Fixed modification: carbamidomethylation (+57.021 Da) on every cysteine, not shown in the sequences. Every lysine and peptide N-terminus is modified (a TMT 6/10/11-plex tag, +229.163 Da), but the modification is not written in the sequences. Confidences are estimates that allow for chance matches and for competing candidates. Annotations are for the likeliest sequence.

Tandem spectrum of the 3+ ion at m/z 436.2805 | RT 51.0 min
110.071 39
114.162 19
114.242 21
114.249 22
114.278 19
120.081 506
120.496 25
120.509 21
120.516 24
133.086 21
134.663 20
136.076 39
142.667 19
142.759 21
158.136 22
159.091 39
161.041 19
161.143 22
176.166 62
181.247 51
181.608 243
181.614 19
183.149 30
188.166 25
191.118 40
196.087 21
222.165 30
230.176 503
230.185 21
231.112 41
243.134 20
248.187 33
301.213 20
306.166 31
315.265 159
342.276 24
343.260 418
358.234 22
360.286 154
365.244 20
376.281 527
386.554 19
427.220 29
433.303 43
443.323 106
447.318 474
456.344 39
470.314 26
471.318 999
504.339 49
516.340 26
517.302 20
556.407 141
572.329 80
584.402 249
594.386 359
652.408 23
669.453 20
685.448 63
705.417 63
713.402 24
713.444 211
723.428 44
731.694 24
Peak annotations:
mz,ion
376.281,y1 +K
447.318,y2 +A
594.386,y3 +F
723.428,y4 +E
343.260,b1 +I
471.318,b2 +Q
584.402,b3 +I
713.444,b4 +E
705.417,y4-H2O
315.265,a1
443.323,a2
556.407,a3
685.448,a4
243.134,int. IE
120.081,immonium F
Peptide: IQIEFAK, secure
PTMs: only the fixed ones
Precursor error: +10.3 ppm
Intensity explained: 66%
Cleavages seen: 6 of 6
Protein match: Large ribosomal subunit protein uL15 (rplO, P66072)
Protein positions: 103-109
Neutral mass: 1305.820 Da
Cleavage: one end was not made by the enzyme
Order taken from the database: none

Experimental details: The sample comes from Escherichia coli. Digestion was done with trypsin. Instrument: Orbitrap Fusion, HCD.